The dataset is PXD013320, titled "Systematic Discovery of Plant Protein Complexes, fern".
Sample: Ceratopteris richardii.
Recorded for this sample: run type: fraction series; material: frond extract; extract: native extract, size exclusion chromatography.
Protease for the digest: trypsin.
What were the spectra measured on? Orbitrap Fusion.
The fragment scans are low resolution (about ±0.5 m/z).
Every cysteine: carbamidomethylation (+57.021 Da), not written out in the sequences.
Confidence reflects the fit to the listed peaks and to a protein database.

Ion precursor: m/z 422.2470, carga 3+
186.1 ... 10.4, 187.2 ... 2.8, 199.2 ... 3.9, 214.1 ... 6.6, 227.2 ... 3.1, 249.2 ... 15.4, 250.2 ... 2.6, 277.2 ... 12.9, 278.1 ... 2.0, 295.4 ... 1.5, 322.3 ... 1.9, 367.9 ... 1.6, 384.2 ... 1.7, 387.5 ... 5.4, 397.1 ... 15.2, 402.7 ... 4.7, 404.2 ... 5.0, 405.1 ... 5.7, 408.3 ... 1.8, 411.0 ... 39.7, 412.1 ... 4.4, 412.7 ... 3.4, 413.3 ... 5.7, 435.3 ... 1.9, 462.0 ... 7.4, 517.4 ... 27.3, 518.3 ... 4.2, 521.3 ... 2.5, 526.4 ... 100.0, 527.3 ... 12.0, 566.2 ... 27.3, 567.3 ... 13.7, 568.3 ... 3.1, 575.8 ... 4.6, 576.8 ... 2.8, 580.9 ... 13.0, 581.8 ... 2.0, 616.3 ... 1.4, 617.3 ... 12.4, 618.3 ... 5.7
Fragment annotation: 186.1 a2, 214.1 b2, 397.1 y3, 462.0 y8++, 517.4 y9-H2O++, 526.4 y9++, 575.8 y10++
Possible sequences:
#1 NVEVAELLHIK 99%
PTMs: none
Chemical formula: C57H97N15O17
Calculated monoisotopic mass: 1263.7187 Da
Precursor error: +0.4 ppm
Intensity explained: 43%
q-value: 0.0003
Source protein: Protein disulfide-isomerase (KP509_28G020200, A0A8T2RBT0)
Location: 251-261
Taxon: Ceratopteris richardii
Order not fixed by the main ion series: V4-L8, H9-K11